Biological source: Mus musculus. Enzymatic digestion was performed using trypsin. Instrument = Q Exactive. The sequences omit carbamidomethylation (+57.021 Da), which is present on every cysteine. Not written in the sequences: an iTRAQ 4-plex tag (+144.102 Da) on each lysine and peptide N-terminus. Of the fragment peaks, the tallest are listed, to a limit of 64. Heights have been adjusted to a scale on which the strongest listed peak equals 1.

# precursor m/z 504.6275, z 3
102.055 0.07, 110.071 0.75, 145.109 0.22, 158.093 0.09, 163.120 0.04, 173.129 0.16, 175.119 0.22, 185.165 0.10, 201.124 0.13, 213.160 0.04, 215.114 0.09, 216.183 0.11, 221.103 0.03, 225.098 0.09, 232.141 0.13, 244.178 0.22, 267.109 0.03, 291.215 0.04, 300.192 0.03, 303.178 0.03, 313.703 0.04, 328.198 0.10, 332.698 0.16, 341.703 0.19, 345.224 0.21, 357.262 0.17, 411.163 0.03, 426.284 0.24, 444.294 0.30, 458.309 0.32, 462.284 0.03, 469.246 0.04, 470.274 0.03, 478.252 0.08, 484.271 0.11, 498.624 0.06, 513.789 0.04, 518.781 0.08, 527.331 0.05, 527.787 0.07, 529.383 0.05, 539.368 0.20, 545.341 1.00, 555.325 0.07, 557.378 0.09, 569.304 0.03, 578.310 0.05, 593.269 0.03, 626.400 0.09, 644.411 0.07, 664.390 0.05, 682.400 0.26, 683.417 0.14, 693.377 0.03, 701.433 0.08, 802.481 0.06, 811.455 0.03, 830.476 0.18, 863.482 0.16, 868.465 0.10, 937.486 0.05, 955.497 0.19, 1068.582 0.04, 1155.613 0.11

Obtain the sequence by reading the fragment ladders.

The precursor's neutral mass is 1510.861 Da, given m/z 504.6275 and charge 3+.

y series, C-terminal residue first, counted from water plus a proton (19.018):
y1 175.119: +156.101 = R
y2 232.141: +57.022 = G
y3 345.224: +113.083 = L/I
y4 458.309: +113.085 = L/I
y5 545.341: +87.032 = S
y6 682.400: +137.059 = H
y? 868.465: +186.065 = maybe W, or A + D, or E + G; order not shown
y? 955.497: +87.032 = S
y? 1068.582: +113.085 = L/I
y? 1155.613: +87.031 = S
Whole peptide (MH+) minus the last y ion: 356.25 = maybe L/I + V, after taking off the terminal +144.10; order not shown

Take a proton (1.007) as the start and read the b series from the N-terminus:
b1 244.178: +243.171 = V with the terminal +144.10
b2 357.262: +113.084 = L/I
b3 444.294: +87.032 = S
b4 557.378: +113.084 = L/I
b5 644.411: +87.033 = S
b6 701.433: +57.022 = G
b7 830.476: +129.043 = E

The peptide matched here is VISLSGEHSIIGR; its mass is calculated as 1510.859 Da. The mass differences alone cannot distinguish L from I.

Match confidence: 99%
Assignments:
545.34: y5
110.07: H immonium
458.31: y4
444.29: b3
682.40: y6
426.28: b3-H2O
244.18: b1
145.11: whole tag
175.12: y1
345.22: y3
539.37: b4-H2O
341.70: y6++
955.50: y9
830.48: b7
357.26: b2
173.13: int IS-CO
332.70: y6-H2O++
683.42: b6-H2O
232.14: y2
201.12: int IS
1155.61: y11
484.27: b8++
216.18: a1
868.47: y8
328.20: y3-NH3
215.11: y2-NH3
225.10: int HS
557.38: b4
158.09: y1-NH3
626.40: b5-H2O
518.78: b9-H2O++
701.43: b6
478.25: y9++
644.41: b5
527.79: b9++
102.06: E immonium
498.62: parent-H2O+++
802.48: a7
937.49: y9-H2O
527.33: y5-H2O
664.39: y6-H2O
578.31: y11++
529.38: a4
469.25: y9-H2O++
1068.58: y10
267.11: int EH
411.16: int SGEH
569.30: y11-H2O++